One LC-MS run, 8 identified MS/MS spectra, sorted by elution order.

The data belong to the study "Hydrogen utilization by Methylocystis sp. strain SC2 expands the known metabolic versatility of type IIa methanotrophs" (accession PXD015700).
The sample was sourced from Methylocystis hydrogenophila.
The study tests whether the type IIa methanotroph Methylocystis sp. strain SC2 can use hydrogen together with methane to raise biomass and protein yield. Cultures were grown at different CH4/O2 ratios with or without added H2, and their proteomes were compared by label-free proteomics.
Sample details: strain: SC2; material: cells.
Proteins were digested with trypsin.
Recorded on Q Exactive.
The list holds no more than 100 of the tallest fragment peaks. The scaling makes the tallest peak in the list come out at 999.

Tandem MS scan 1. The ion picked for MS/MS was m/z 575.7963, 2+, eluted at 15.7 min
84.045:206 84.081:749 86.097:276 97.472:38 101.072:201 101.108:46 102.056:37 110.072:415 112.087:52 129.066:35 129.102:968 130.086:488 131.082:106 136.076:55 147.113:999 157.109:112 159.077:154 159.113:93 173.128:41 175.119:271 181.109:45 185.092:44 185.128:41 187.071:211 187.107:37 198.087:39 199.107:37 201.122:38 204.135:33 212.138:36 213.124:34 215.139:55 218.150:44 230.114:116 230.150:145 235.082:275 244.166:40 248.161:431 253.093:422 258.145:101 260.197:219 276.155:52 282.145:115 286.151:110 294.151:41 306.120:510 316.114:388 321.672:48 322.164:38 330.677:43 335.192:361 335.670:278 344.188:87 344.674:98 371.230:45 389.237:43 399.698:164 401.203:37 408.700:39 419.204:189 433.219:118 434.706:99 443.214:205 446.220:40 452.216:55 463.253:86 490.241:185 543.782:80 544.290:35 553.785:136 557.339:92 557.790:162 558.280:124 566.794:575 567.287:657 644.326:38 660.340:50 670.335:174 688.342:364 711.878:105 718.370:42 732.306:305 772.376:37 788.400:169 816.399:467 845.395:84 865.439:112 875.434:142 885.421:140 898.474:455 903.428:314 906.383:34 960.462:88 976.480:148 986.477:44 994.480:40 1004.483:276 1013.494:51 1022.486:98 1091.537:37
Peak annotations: 147.113 y1 +K; 248.161 y2 +T; 335.192 y3 +S; 463.253 y4 +Q; 718.370 y7 +GPT; 865.439 y8 +F; 994.480 y9 +E; 286.151 b2 +RE; 433.219 b3 +F; 490.241 b4 +G; 294.151 b5^2 +P; 688.342 b6 +T; 344.674 b6^2; 816.399 b7 +Q; 408.700 b7^2; 903.428 b8 +S; 452.216 b8^2; 1004.483 b9 +T; 129.102 y1-18; 130.086 y1-17; 230.150 y2-18; 446.220 y4-17; 644.326 y6-17; 976.480 y9-18; 670.335 b6-18; 335.670 b6-18^2; 399.698 b7-18^2; 885.421 b8-18; 443.214 b8-18^2; 986.477 b9-18; 788.400 a7; 875.434 a8; 566.794 p-18^2; 567.287 p-17^2; 199.107 int PT; 230.114 int TQ; 84.045 imm E-18; 84.081 imm K-17; 101.072 imm Q; 101.108 imm K; 102.056 imm E; 112.087 imm R-17
Assignment: REFGPTQSTK
Posterior probability: 99%
Competing matches: n/a
Calculated mass: 1149.5778 Da
Share of listed intensity explained: 59%
Protein: 3',5'-cyclic-nucleotide phosphodiesterase (EHO51_05620, A0A3G8M592)
Neutral mass: 1149.578 Da

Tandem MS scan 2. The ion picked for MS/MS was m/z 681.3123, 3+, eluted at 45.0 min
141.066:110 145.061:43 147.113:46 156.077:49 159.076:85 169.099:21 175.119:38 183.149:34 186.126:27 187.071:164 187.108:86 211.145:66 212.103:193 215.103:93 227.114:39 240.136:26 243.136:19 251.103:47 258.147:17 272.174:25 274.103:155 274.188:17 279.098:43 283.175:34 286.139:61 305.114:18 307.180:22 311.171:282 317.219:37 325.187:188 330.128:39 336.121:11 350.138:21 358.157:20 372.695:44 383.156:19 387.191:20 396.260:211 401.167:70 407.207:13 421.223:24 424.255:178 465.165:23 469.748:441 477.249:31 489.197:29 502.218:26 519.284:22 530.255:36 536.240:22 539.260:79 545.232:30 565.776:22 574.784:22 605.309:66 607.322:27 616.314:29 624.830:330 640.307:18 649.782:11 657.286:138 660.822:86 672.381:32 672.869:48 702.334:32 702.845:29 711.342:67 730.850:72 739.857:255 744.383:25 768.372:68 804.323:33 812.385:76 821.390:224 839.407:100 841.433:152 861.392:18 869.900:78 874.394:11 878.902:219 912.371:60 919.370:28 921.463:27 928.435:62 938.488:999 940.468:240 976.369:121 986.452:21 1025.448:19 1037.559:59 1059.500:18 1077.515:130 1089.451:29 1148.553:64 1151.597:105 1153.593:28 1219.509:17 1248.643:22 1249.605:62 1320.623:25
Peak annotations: 147.113 y1 +K; 317.219 y3 +GI; 477.249 y4 +C(cam); 605.309 y6 +GA; 768.372 y7 +Y; 839.407 y8 +A; 1077.515 y10 +HT; 539.260 y10^2; 1148.553 y11 +A; 574.784 y11^2; 1249.605 y12 +T; 660.822 y13^2 +A; 711.342 y14^2 +T; 739.857 y15^2 +G; 821.390 y16^2 +Y; 878.902 y17^2 +D; 928.435 y18^2 +V; 187.071 b2 +AD; 286.139 b3 +V; 401.167 b4 +D; 1059.500 y10-18; 530.255 y10-18^2; 565.776 y11-18^2; 702.334 y14-18^2; 730.850 y15-18^2; 812.385 y16-18^2; 869.900 y17-18^2; 383.156 b4-18; 159.076 a2; 258.147 a3; 330.128 int DVD; 336.121 int DYG
Assignment: ADVDYGTATAHTAYGAC(cam)GIK
Posterior probability: 99%
Competing matches: n/a
Calculated mass: 2040.9211 Da
Share of listed intensity explained: 31%
Neutral mass: 2040.915 Da
Probably co-isolated: IPNVPPHTVTMR, 2+, precursor 681.37. Ions: 175.119 y1; 211.145 b2; 325.187 b3; 407.207 y3; 424.255 b4; 607.322 y5; 744.383 y6; 841.433 y7; 938.488 y8; 1037.559 y9; 1151.597 y10

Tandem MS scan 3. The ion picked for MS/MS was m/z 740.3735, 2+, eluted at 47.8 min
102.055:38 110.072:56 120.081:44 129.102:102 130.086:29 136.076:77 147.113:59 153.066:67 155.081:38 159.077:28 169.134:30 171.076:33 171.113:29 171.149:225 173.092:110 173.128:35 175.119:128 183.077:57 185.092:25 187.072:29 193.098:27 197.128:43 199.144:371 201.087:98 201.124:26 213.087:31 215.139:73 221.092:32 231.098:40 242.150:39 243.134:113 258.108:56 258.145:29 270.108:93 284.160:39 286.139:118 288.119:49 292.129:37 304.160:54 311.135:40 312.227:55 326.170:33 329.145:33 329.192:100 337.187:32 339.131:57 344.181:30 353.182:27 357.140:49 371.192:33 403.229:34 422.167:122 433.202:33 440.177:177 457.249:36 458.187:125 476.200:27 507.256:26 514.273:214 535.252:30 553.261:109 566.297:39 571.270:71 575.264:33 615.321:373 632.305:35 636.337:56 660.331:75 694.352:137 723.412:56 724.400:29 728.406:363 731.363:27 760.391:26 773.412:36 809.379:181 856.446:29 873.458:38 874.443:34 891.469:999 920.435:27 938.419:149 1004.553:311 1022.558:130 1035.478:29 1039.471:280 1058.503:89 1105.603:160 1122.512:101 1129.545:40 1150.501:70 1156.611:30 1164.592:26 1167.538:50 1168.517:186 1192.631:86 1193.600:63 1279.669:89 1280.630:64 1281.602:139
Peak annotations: 175.119 y1 +R; 329.192 y3 +GP; 457.249 y4 +Q; 514.273 y5 +G; 615.321 y6 +T; 728.406 y7 +L; 891.469 y8 +Y; 1004.553 y9 +I; 1105.603 y10 +T; 1192.631 y11 +S; 1279.669 y12 +S; 201.087 b2 +EA; 288.119 b3 +S; 476.200 b5 +ST; 873.458 y8-18; 874.443 y8-17; 183.077 b2-18; 270.108 b3-18; 357.140 b4-18; 458.187 b5-18; 571.270 b6-18; 102.055 a1; 173.092 a2; 155.081 int GP; 159.077 int AS; 197.128 int TI-18; 215.139 int TI; 136.076 imm Y
Assignment: EASSTIYLTGQGPR
Posterior probability: 99%
Competing matches: n/a
Calculated mass: 1478.7365 Da
Share of listed intensity explained: 44%
Protein: LPS-assembly protein LptD (lptD, A0ABX6EG30)
Neutral mass: 1478.732 Da

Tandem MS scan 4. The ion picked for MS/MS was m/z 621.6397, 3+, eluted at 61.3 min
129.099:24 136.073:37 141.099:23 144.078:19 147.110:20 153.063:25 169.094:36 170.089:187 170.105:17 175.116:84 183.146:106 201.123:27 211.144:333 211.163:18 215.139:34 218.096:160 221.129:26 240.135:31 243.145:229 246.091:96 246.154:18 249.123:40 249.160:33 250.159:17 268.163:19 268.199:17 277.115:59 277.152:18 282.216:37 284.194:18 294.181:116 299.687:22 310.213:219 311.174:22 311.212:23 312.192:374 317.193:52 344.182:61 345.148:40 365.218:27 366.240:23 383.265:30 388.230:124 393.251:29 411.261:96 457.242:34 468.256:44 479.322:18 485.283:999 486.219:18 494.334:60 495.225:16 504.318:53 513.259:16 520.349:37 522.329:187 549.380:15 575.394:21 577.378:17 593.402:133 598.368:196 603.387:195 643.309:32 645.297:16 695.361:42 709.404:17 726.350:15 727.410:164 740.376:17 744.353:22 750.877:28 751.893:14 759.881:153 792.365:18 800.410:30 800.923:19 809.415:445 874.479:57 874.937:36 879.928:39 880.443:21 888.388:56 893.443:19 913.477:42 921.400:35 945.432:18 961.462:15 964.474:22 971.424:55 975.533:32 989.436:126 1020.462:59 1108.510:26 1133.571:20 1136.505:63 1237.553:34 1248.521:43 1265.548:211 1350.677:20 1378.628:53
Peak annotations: 246.154 y2 +AR; 317.193 y3 +A; 388.230 y4 +A; 485.283 y5 +P; 243.145 y5^2; 598.368 y6 +L; 299.687 y6^2; 727.410 y7 +E; 874.479 y8 +F; 975.533 y9 +T; 695.361 y12^2 +REE; 759.881 y13^2 +E; 809.415 y14^2 +V; 874.937 y15^2 +M; 246.091 b2 +NM; 888.388 b7; 989.436 b8 +T; 495.225 b8^2; 1136.505 b9 +F; 1265.548 b10 +E; 1378.628 b11 +L; 468.256 y5-17; 709.404 y7-18; 750.877 y13-18^2; 800.410 y14-18^2; 971.424 b8-18; 486.219 b8-18^2; 1248.521 b10-17; 218.096 a2; 1108.510 a9; 1237.553 a10; 211.144 int LP; 221.129 int TF-28; 240.135 int PAA; 249.123 int TF
Assignment: NMVEREETFELPAAAR
Posterior probability: 99%
Competing matches: n/a
Calculated mass: 1861.8992 Da
Share of listed intensity explained: 56%
Neutral mass: 1861.897 Da

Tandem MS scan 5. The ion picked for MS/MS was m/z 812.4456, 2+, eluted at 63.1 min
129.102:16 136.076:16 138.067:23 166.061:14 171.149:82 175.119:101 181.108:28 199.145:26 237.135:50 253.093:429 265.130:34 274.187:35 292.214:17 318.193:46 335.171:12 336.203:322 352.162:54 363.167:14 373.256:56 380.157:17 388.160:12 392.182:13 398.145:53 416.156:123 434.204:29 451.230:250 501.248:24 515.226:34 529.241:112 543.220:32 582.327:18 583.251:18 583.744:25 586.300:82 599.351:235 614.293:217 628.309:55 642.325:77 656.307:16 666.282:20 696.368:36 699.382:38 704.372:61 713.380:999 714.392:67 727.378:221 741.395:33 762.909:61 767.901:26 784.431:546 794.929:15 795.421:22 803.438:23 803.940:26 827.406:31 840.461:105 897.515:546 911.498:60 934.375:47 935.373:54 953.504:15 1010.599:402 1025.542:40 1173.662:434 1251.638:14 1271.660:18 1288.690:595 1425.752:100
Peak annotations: 175.119 y1 +R; 274.187 y2 +V; 373.256 y3 +V; 599.351 y5 +PE; 784.431 y7 +AN; 897.515 y8 +I; 1010.599 y9 +L; 1173.662 y10 +Y; 1288.690 y11 +D; 1425.752 y12 +H; 762.909 y13^2 +V; 199.145 b2 +VV; 336.203 b3 +H; 451.230 b4 +D; 614.293 b5 +Y; 727.378 b6 +L; 840.461 b7 +I; 911.498 b8 +A; 1025.542 b9 +N; 1251.638 b11 +PE; 582.327 y5-17; 696.368 y6-17; 1271.660 y11-17; 704.372 y12-18^2; 318.193 b3-18; 171.149 a2; 586.300 a5; 699.382 a6; 803.438 p-18^2; 803.940 p-17^2; 237.135 int VH; 253.093 int HD; 352.162 int VHD; 392.182 int DYL; 416.156 int HDY; 515.226 int VHDY; 529.241 int HDYL; 136.076 imm Y
Assignment: VVHDYLIANPEVVR
Posterior probability: 99%
Competing matches: n/a
Calculated mass: 1622.8780 Da
Share of listed intensity explained: 75%
Neutral mass: 1622.877 Da

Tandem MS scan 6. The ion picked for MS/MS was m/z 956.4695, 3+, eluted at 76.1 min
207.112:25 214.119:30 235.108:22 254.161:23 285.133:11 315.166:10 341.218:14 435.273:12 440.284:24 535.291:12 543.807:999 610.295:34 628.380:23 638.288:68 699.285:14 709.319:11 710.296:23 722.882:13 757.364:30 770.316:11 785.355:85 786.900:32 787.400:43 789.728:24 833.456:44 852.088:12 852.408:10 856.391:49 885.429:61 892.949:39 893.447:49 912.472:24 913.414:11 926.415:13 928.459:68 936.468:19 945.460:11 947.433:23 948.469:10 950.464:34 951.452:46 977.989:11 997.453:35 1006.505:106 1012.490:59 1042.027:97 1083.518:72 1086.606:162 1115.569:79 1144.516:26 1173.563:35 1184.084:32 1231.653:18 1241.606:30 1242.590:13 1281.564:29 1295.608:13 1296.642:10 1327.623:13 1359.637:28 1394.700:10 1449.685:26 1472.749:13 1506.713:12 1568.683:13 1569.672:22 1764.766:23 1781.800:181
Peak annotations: 435.273 y3 +FLR; 833.456 y7; 1086.606 y9 +PR; 543.807 y9^2; 786.900 y13^2; 892.949 y15^2 +PD; 928.459 y16^2 +A; 977.989 y17^2 +V; 1006.505 y18^2 +G; 1042.027 y19^2 +A; 1115.569 y20^2 +F; 1184.084 y21^2 +H; 1241.606 y22^2 +D; 1327.623 y24^2 +TA; 885.429 y24^3; 214.119 b2 +NV; 315.166 b3 +T; 638.288 b6 +ADH; 785.355 b7 +F; 856.391 b8 +A; 913.414 b9 +G; 1012.490 b10 +V; 1083.518 b11 +A; 1295.608 b13 +PD; 1781.800 b17; 535.291 y9-17^2; 1764.766 b17-17; 610.295 a6; 757.364 a7; 950.464 p-18^3; 254.161 int PR; 285.133 int HF; 699.285 int PDEIED; 787.400 y13^2 M+1; 893.447 y15^2 M+1
Assignment: NVTADHFAGVAPDEIEDPRPTAEFLR
Posterior probability: 99%
Competing matches: n/a
Calculated mass: 2866.3886 Da
Share of listed intensity explained: 80%
Neutral mass: 2866.387 Da

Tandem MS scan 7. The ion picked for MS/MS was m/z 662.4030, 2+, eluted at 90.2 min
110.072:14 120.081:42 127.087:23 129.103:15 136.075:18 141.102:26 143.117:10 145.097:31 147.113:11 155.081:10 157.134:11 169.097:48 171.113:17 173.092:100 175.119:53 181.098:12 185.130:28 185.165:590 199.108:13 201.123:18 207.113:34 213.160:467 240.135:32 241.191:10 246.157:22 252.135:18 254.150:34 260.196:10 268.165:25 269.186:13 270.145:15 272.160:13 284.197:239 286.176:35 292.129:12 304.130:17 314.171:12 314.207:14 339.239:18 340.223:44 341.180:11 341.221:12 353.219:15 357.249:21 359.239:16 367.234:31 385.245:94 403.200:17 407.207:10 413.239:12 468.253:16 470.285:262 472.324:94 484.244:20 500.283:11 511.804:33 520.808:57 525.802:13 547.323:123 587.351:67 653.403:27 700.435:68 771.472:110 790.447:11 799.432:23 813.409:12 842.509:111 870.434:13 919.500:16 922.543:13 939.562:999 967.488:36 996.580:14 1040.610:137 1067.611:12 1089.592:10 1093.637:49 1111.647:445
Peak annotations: 175.119 y1 +R; 246.157 y2 +A; 359.239 y3 +I; 472.324 y4 +L; 587.351 y5 +D; 700.435 y6 +L; 771.472 y7 +A; 842.509 y8 +A; 939.562 y9 +P; 470.285 y9^2; 1040.610 y10 +T; 520.808 y10^2; 1111.647 y11 +A; 213.160 b2 +VI; 284.197 b3 +A; 385.245 b4 +T; 922.543 y9-17; 511.804 y10-18^2; 1093.637 y11-18; 547.323 y11-18^2; 367.234 b4-18; 185.165 a2; 357.249 a4; 653.403 p-18^2; 141.102 int PA-28; 145.097 int AT-28; 155.081 int AT-18; 157.134 int IA-28; 169.097 int PA; 171.113 int TP-28; 173.092 int AT; 181.098 int TP-18; 185.130 int IA; 199.108 int TP; 240.135 int PAA; 252.135 int ATP-18; 268.165 int IAT-18; 270.145 int ATP; 286.176 int IAT; 341.180 int ATPA; 353.219 int PAAL; 413.239 int ALDL
Assignment: VIATPAALDLIAR
Posterior probability: 99%
Competing matches: n/a
Calculated mass: 1322.7922 Da
Share of listed intensity explained: 88%
Protein: DUF779 domain-containing protein (F7D13_06015, A0ABX6EFQ1)
Neutral mass: 1322.791 Da

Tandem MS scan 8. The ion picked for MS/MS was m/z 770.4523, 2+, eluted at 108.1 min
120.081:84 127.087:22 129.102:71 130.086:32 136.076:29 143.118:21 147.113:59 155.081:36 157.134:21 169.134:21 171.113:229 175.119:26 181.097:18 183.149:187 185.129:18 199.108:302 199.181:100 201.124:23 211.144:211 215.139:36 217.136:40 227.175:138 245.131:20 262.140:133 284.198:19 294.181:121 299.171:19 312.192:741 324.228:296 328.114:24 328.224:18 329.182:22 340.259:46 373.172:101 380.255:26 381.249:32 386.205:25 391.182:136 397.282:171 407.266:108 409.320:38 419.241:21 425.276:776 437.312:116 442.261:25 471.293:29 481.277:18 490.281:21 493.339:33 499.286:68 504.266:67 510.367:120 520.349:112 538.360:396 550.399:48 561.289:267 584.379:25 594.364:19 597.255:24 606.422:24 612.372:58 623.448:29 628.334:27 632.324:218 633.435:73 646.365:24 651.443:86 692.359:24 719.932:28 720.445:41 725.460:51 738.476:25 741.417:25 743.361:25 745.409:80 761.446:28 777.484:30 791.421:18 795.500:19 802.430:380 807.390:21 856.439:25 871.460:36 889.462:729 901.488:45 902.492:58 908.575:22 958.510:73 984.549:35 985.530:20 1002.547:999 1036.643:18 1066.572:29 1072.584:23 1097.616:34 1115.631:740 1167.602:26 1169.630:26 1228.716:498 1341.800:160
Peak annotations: 147.113 y1 +K; 262.140 y2 +D; 391.182 y3 +E; 504.266 y4 +I; 561.289 y5 +G; 632.324 y6 +A; 745.409 y7 +L; 802.430 y8 +G; 889.462 y9 +S; 1002.547 y10 +L; 1115.631 y11 +I; 1228.716 y12 +L; 1341.800 y13 +I; 719.932 y14^2 +P; 199.108 b2 +TP; 312.192 b3 +I; 425.276 b4 +L; 538.360 b5 +I; 651.443 b6 +L; 738.476 b7 +S; 795.500 b8 +G; 908.575 b9 +L; 1036.643 b11 +AG; 129.102 y1-18; 130.086 y1-17; 373.172 y3-18; 871.460 y9-18; 1097.616 y11-18; 181.097 b2-18; 294.181 b3-18; 407.266 b4-18; 520.349 b5-18; 633.435 b6-18; 777.484 b8-18; 171.113 a2; 284.198 a3; 397.282 a4; 510.367 a5; 623.448 a6; 761.446 p-18^2; 157.134 int LA-28; 183.149 int PI-28; 185.129 int LA; 199.181 int IL-28; 201.124 int LS; 211.144 int PI; 227.175 int IL; 299.171 int GLAG; 324.228 int PIL; 329.182 int SGLA; 340.259 int ILI; 437.312 int PILI; 550.399 int PILIL
Assignment: TPILILSGLAGIEDK
Posterior probability: 99%
Competing matches: n/a
Calculated mass: 1538.8920 Da
Share of listed intensity explained: 86%
Neutral mass: 1538.890 Da